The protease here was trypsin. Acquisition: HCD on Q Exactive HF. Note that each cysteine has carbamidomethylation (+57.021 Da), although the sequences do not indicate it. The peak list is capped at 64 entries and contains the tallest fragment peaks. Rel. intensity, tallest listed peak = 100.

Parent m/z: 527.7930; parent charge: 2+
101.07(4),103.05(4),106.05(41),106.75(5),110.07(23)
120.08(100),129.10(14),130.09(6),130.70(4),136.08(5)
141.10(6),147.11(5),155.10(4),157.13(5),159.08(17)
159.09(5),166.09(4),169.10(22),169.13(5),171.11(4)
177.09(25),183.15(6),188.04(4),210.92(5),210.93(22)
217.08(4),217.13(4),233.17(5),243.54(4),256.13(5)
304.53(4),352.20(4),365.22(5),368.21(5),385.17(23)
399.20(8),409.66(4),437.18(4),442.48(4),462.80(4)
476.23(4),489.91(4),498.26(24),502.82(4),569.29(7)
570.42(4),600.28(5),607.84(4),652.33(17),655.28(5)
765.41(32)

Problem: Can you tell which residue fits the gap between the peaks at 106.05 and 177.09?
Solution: The gap amounts to 71.04; the matching residue is alanine (A) at residue mass 71.04.

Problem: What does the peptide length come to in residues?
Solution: 11 residues in total.

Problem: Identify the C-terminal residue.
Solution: Serine, S.

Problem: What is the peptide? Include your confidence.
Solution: APVPASELLAS
Estimated probability: 99%

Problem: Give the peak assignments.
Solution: [(106.05, "y1"), (177.09, "y2"), (169.10, "b2"), (365.22, "b4"), (652.33, "b7"), (765.41, "b8"), (159.08, "y2-H2O"), (141.10, "a2"), (256.13, "internal PAS"), (385.17, "internal PASE"), (498.26, "internal PASEL")]

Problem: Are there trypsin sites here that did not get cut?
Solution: No site was missed.